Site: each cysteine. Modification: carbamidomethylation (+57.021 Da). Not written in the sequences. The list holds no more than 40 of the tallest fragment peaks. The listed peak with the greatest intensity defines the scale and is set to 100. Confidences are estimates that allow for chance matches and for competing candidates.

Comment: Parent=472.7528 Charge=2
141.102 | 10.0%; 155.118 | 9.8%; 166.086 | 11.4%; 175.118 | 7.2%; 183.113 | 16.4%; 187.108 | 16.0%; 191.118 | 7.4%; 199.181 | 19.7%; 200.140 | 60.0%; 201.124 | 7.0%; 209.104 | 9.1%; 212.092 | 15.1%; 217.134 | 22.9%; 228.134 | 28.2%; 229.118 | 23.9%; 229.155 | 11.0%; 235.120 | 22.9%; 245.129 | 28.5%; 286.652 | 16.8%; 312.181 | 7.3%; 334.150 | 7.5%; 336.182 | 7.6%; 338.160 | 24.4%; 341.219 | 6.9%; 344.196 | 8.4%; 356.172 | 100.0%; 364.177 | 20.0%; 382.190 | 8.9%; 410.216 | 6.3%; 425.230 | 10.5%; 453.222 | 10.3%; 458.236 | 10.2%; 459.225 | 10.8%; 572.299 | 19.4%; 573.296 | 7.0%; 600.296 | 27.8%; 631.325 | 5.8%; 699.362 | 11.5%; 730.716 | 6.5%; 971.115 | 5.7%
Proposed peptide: FAHPFVNL [high, 90%]
Mass error: -0.6 ppm; Matched intensity: 44%; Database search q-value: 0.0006; Source protein: Eukaryotic translation initiation factor 3 subunit B (PRT1, A0A175VUQ0); Protein positions: 235-242; Peptide ends: one end was not made by the enzyme; Residues the ladder does not order: F1-H3, N7-L8
Labelled peaks:
141.102 | 10.0% "unknown"; 155.118 | 9.8% "unknown"; 166.086 | 11.4% "unknown"; 175.118 | 7.2% "unknown"; 183.113 | 16.4% "unknown"; 187.108 | 16.0% "unknown"; 191.118 | 7.4% "a2"; 199.181 | 19.7% "unknown"; 200.140 | 60.0% "unknown"; 201.124 | 7.0% "unknown"; 209.104 | 9.1% "unknown"; 212.092 | 15.1% "unknown"; 217.134 | 22.9% "unknown"; 228.134 | 28.2% "y2-H2O"; 229.118 | 23.9% "y2-NH3"; 229.155 | 11.0% "unknown"; 235.120 | 22.9% "unknown"; 245.129 | 28.5% "unknown"; 286.652 | 16.8% "unknown"; 312.181 | 7.3% "unknown"; 334.150 | 7.5% "unknown"; 336.182 | 7.6% "unknown"; 338.160 | 24.4% "b3-H2O"; 341.219 | 6.9% "unknown"; 344.196 | 8.4% "internal-PFV"; 356.172 | 100.0% "b3"; 364.177 | 20.0% "unknown"; 382.190 | 8.9% "internal-HPF"; 410.216 | 6.3% "unknown"; 425.230 | 10.5% "a4"; 453.222 | 10.3% "b4"; 458.236 | 10.2% "internal-PFVN"; 459.225 | 10.8% "unknown"; 572.299 | 19.4% "y5-NH3"; 573.296 | 7.0% "unknown"; 600.296 | 27.8% "b5"; 631.325 | 5.8% "unknown"; 699.362 | 11.5% "b6"; 730.716 | 6.5% "unknown"; 971.115 | 5.7% "unknown"

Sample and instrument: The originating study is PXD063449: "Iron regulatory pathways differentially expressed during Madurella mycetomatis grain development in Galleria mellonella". Sample: Madurella mycetomatis. The sample: strain: MM55; material: mycelia; treatment: iron limitation; time: 7 days; medium: iron-deplete yeast nitrogen base with glucose and glutamine, pH 6.5; extract: SDS lysate, FASP tryptic digest. The digest was prepared with trypsin. The mass spectrometer used was Q Exactive, with HCD as the fragmentation method.